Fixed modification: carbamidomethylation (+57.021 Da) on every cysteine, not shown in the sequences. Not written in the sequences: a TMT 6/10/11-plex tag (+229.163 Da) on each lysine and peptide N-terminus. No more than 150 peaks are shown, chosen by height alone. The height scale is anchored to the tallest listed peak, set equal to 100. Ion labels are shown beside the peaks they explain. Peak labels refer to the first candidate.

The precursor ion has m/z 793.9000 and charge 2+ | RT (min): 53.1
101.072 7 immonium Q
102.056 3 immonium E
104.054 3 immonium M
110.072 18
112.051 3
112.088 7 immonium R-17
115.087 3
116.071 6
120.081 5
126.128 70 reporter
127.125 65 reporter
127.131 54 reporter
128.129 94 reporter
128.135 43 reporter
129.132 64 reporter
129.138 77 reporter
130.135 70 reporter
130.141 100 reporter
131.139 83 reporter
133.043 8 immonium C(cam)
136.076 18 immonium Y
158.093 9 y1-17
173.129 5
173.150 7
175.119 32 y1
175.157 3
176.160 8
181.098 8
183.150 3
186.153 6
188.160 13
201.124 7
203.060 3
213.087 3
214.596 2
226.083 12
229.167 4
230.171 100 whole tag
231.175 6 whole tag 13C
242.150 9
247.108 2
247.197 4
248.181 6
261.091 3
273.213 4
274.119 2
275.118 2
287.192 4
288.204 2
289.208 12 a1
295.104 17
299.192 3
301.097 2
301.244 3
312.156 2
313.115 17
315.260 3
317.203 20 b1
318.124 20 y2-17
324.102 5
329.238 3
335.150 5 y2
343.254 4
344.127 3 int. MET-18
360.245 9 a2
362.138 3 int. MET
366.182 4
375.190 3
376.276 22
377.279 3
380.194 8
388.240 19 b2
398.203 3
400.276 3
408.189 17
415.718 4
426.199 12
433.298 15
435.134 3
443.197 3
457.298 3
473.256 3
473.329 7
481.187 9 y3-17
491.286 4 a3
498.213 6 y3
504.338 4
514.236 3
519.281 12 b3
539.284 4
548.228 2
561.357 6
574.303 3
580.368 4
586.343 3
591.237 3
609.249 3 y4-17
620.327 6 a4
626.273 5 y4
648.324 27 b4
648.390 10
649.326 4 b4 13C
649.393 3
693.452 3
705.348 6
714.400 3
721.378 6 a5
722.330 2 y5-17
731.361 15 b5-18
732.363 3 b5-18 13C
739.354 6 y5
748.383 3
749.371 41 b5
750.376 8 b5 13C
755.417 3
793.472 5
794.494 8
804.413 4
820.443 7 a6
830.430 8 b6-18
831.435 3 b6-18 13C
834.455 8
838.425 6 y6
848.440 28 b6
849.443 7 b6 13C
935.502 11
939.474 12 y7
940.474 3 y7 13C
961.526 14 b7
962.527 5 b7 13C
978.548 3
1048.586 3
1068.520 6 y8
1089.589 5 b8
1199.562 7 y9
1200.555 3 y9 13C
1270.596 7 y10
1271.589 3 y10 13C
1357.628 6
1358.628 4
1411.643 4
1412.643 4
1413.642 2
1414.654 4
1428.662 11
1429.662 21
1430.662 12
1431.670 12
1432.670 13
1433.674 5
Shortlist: {"SAMETVLQYCR": "near certain, 99%"}
Mods: only the fixed ones; Chemical formula: C64[13C]4H112N17[15N]O21S2; Theoretical neutral mass: 1585.7795 Da; Intensity explained: 71%; Bonds covered: 10 of 10; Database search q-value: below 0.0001; Order taken from the database: none

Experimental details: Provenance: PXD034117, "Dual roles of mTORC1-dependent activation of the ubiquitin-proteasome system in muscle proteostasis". Species: Mus musculus. Conditions of this sample: material: skeletal muscle. Cleavage enzyme: trypsin. What were the spectra measured on? Q Exactive HF.